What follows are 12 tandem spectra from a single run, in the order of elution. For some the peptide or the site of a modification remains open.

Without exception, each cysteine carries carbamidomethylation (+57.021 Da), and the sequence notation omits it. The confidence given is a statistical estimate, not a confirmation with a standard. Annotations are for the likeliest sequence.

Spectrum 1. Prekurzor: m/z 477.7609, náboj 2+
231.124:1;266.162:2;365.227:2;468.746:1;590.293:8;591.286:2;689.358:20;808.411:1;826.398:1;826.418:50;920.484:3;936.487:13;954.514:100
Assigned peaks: 231.124 y4²⁺, 590.293 y5 +E, 689.358 y6 +V, 826.418 y7 +H, 266.162 b2 +KH, 365.227 b3 +V, 808.411 y7-H2O, 468.746 parent-H2O²⁺, 954.514 parent
First choice: KHVEQASR
Match confidence: 90%
PTMs: none
Elemental formula: C39H67N15O13
Residues the ladder does not order: Q5-R8

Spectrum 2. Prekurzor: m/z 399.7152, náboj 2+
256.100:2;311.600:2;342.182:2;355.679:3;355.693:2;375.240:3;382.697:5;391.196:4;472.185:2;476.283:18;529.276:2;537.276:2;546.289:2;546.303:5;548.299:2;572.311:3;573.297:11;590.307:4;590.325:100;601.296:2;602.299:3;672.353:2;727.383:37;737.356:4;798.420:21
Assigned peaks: 375.240 y3 +TVR, 476.283 y4 +T, 590.325 y5 +N, 727.383 y6 +H, 572.311 y5-H2O, 573.297 y5-NH3, 355.679 y6-NH3²⁺, 391.196 parent-NH3²⁺, 798.420 parent
First choice: AHNTTVR
Match confidence: 85%
PTMs: none
Elemental formula: C32H55N13O11
Residues the ladder does not order: T5-R7

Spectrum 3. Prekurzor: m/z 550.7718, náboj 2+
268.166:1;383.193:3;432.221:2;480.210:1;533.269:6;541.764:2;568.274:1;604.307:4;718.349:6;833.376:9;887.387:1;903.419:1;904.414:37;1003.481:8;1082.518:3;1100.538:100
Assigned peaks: none made
First choice: unassigned

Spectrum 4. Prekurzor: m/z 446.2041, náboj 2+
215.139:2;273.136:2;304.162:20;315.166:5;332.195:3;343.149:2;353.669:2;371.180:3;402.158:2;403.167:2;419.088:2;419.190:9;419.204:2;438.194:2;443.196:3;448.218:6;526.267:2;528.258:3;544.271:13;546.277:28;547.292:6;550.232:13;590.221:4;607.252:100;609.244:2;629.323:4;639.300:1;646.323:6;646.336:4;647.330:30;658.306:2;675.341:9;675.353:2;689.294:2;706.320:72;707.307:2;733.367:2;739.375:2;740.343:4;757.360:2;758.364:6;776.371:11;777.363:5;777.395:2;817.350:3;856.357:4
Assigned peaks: 304.162 y2 +ER, 419.190 y3 +D, 550.232 y4 +M, 607.252 y5 +G, 706.320 y6 +V, 590.221 y5-NH3, 689.294 y6-NH3, 817.350 y7-NH3, 403.167 internal VGMD
First choice: GQVGMDER
Match confidence: 95%
PTMs: none
Elemental formula: C34H58N12O14S
Residues the ladder does not order: G1-Q2, E7-R8

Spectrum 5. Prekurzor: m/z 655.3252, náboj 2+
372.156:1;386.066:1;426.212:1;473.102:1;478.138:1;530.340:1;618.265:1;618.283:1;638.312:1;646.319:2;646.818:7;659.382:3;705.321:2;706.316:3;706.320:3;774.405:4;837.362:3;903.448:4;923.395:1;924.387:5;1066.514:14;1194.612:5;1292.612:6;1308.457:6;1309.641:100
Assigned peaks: none made
First choice: unidentified

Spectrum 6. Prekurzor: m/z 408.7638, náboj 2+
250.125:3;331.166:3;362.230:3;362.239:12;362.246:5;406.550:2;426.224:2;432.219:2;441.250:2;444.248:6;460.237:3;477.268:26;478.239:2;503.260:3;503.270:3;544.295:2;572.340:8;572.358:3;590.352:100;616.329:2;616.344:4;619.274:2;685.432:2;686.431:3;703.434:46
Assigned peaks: 477.268 y4, 590.352 y5 +L, 703.434 y6 +I, 685.432 b6, 572.340 y5-H2O
First choice: IILPFTL
Match confidence: 50%

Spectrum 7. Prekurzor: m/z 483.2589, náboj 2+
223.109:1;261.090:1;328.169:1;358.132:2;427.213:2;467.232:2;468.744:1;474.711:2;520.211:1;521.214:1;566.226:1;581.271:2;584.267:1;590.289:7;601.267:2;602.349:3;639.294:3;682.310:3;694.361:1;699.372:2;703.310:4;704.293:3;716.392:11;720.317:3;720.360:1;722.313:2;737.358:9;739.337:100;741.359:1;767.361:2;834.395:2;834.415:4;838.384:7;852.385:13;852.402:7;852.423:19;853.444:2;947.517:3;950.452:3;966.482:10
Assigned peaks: 467.232 y3 +YER, 581.271 y4 +N, 682.310 y5 +T, 739.337 y6 +G, 852.423 y7 +I, 722.313 y6-NH3, 834.415 y7-H2O
First choice: IIGTNYER
Match confidence: 95%
PTMs: none
Elemental formula: C42H68N12O14
Protein match: DNA helicase (A0A6M4B7D3)
Residues the ladder does not order: Y6-R8

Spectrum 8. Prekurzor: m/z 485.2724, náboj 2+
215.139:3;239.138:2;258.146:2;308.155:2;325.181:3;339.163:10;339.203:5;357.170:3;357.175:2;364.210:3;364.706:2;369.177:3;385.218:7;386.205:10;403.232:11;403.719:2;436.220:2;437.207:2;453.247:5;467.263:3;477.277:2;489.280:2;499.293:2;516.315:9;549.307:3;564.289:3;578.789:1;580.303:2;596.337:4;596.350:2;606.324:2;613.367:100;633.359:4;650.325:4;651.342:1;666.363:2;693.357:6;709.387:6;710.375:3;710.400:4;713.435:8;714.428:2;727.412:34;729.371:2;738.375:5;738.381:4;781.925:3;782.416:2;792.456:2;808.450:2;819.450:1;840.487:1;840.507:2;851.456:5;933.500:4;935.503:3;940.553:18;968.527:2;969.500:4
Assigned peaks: 403.232 y3 +QQK, 516.315 y4 +I, 613.367 y5 +P, 727.412 y6 +N, 364.210 y6²⁺, 840.487 y7 +L, 357.175 b3 +ELN, 258.146 y2-NH3, 385.218 y3-H2O, 386.205 y3-NH3, 499.293 y4-NH3, 596.337 y5-NH3, 710.375 y6-NH3, 339.163 b3-H2O, 436.220 b4-H2O, 437.207 b4-NH3, 549.307 b5-H2O, 215.139 a2, 339.203 internal PIQ, 453.247 internal NPIQ, 467.263 internal PIQQ
First choice: ELNPIQQK
Match confidence: 95%
PTMs: none
Elemental formula: C42H72N12O14
Residues the ladder does not order: Q6-K8

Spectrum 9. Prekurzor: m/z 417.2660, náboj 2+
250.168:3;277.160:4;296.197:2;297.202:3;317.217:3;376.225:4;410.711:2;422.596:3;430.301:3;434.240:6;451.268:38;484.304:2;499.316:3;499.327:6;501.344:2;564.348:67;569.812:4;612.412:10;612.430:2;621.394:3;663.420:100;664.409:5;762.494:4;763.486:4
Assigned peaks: 451.268 y3 +YLR, 564.348 y4 +L, 663.420 y5 +V, 762.494 y6 +V, 434.240 y3-NH3, 376.225 internal VLY
First choice: AVVLYLR
Match confidence: 85%
PTMs: none
Elemental formula: C40H68N10O9
Residues the ladder does not order: Y5-R7

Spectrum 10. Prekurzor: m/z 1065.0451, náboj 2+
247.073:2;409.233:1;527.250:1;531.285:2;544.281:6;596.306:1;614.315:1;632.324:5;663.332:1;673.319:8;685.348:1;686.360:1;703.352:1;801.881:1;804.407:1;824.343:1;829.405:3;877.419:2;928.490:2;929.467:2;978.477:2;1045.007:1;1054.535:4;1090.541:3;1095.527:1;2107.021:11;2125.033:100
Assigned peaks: none made
First choice: unassigned

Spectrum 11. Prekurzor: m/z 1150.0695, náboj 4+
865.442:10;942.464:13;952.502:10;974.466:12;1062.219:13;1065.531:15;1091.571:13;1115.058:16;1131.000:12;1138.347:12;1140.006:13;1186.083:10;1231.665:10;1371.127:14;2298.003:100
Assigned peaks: none made
First choice: no confident match

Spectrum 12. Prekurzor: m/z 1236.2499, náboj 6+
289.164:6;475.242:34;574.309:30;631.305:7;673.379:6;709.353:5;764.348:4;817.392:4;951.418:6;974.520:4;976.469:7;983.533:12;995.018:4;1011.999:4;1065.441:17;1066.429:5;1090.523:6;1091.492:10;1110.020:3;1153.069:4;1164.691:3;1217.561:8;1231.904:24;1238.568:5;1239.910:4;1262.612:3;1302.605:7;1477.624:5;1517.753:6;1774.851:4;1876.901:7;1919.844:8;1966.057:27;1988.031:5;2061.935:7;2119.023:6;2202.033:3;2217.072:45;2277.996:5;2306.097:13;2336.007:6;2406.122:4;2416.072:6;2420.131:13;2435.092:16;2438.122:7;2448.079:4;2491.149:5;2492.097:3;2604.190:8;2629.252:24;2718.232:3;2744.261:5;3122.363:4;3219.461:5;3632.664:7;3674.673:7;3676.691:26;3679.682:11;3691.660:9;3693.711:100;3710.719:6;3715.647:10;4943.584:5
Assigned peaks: none made
First choice: no reliable match

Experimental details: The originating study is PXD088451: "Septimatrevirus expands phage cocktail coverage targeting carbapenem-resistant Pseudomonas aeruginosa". Proteins were digested with trypsin. For these measurements the instrument was timsTOF HT.